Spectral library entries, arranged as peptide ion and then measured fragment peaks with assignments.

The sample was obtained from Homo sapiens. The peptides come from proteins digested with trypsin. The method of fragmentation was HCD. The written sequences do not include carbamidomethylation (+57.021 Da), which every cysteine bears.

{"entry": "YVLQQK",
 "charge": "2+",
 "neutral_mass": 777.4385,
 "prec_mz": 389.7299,
 "mzs": [284.011, 136.077, 235.146, 516.318, 313.027, 615.387, 275.174, 258.147, 263.141, 274.016, 257.163, 242.152, 386.206, 256.005, 385.222, 370.212, 129.103, 403.234, 119.050, 223.065, 499.290, 344.004, 299.064, 301.993, 213.995, 355.074, 240.136, 257.129, 595.314, 273.031, 481.283, 147.045, 157.135, 305.990, 147.114, 190.124, 225.125, 232.006, 239.152, 368.195, 297.032, 369.180, 244.167, 345.966, 225.045, 239.116, 167.057, 371.000, 131.119, 196.968, 213.161, 341.221, 240.100, 289.994, 598.362, 464.254, 130.087, 185.167],
 "intensities": [999, 935, 840, 761, 574, 255, 191, 186, 147, 129, 126, 114, 114, 108, 96, 63, 61, 61, 46, 43, 42, 39, 38, 34, 34, 34, 34, 33, 32, 31, 30, 28, 28, 28, 27, 25, 24, 23, 23, 23, 22, 22, 21, 21, 20, 19, 18, 17, 15, 15, 14, 14, 14, 13, 13, 13, 13, 12],
 "ion": ["", "immonium Y", "a2", "y4", "", "y5", "y2", "y2-NH3", "b2", "", "y2-H2O", "int(LQ)", "y3-NH3", "", "y3-H2O", "int(LQQ)", "y1-H2O", "y3", "", "", "y4-NH3", "", "", "", "", "", "", "", "", "", "", "", "", "", "y1", "", "", "", "", "", "", "", "", "", "", "", "", "", "", "", "int(VL)", "int(VLQ)", "", "", "y5-NH3", "", "y1-NH3", "int(VL-CO)"]}
Confidence in the match: confident